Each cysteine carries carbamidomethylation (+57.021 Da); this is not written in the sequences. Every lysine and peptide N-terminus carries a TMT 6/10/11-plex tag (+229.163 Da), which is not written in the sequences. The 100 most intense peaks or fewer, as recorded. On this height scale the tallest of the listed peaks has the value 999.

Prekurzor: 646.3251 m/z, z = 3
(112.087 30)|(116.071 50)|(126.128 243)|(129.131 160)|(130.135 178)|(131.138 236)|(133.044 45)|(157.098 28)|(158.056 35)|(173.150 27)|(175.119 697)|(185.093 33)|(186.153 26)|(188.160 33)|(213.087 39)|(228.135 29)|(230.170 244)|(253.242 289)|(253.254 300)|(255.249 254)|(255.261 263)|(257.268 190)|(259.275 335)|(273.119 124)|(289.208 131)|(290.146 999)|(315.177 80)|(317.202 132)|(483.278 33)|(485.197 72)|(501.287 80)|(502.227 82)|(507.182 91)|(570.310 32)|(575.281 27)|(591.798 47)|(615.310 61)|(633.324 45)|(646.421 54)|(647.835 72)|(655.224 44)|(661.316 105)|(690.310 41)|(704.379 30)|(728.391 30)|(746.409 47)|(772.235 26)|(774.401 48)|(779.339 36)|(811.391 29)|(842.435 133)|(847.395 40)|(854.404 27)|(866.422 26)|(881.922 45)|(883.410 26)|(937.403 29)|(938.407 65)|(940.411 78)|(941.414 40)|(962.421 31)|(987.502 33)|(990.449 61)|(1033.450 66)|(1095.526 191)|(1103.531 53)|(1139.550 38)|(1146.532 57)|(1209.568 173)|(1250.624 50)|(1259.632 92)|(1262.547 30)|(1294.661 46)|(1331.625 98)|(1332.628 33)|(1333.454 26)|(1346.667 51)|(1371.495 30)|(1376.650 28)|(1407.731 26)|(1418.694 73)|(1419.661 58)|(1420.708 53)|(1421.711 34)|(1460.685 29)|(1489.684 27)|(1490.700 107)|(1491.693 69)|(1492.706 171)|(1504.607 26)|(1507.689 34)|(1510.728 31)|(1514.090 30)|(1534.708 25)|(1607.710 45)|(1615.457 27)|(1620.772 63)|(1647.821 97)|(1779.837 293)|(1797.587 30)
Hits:
1. SPSCLLADNILPDDR, carrying a sodium ion in place of a proton (+21.982 Da) at an undetermined site: 0.90
Protein match: Vitellogenin (MGAL_10B083961, A0A8B6F3S5)
Measured neutral mass: 1935.953 Da
Ions assigned: 112.087 [R-NH3 immonium]; 126.128 [reporter]; 129.131 [reporter]; 130.135 [reporter]; 131.138 [reporter]; 133.044 [C(cam) immonium]; 157.098 [PS-CO internal]; 175.119 [y1]; 185.093 [PS internal]; 213.087 [PD internal]; 228.135 [NI internal]; 230.170 [whole tag]; 273.119 [y2-NH3]; 289.208 [a1]; 290.146 [y2]; 317.202 [b1]; 483.278 [b3-H2O]; 485.197 [y4-NH3]; 501.287 [b3]; 502.227 [y4]; 615.310 [y5]; 633.324 [a4]; 661.316 [b4]; 728.391 [y6]; 746.409 [a5]; 774.401 [b5]; 842.435 [y7]; 962.421 [y8-NH3]; 1033.450 [y9-NH3]; 1095.526 [b8]; 1146.532 [y10-NH3]; 1209.568 [b9]; 1259.632 [y11-NH3]; 1419.661 [y12-NH3]; 1620.772 [y14]; 1647.821 [b13]

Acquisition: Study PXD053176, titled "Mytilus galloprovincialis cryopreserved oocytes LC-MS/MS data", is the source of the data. The sample material stems from Mytilus galloprovincialis. The sample: material: oocytes; multiplexed conditions: seawater control, DMSO 1.5 M, ethylene glycol 1.5 M, each cryoprotectant with flash freezing or monitored slow freezing; fraction: 4. The digesting enzyme was trypsin. Spectra from LTQ Orbitrap Elite.